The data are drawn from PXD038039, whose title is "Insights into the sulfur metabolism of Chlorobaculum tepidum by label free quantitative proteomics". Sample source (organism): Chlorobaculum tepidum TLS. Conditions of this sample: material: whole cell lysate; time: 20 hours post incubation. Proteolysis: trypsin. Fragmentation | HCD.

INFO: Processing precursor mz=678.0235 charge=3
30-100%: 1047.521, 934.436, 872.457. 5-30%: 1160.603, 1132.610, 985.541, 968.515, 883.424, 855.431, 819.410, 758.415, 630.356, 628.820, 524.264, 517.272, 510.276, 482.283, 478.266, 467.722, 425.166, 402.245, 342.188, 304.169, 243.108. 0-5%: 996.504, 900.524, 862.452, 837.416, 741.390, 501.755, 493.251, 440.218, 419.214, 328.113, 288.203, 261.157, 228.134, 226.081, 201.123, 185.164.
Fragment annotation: 934.436 (b9); 872.457 (y7); 1047.521 (b10); 630.356 (y5); 510.276 (b5); 517.272 (y4); 402.245 (y3); 758.415 (y6); 855.431 (y7-NH3); 425.166 (internal PPDD); 985.541 (y8); 524.264 (b10^2); 819.410 (b8); 1160.603 (b11); 628.820 (b12-H2O^2); 342.188 (b3); 1132.610 (a11); 243.108 (internal NQ); 482.283 (a5); 467.722 (b9^2); 968.515 (y8-NH3); 304.169 (b6^2); 288.203 (y2); 741.390 (y6-NH3); 328.113 (internal PDD); 493.251 (b5-NH3); 228.134 (internal IN)
Assignment: ANRPAPPDDLINQLDNIR
Confidence: 99%
Alternatives: none found
Elemental formula: C86H142N28O29
Backbone bonds with an ion: 12 of 17
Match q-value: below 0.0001
Protein: DNA polymerase I (polA, Q8KBW5)
Precursor neutral mass: 2031.049 Da
Order not fixed by the main ion series: A1-R3, P4-A5, P7-D8, I17-R18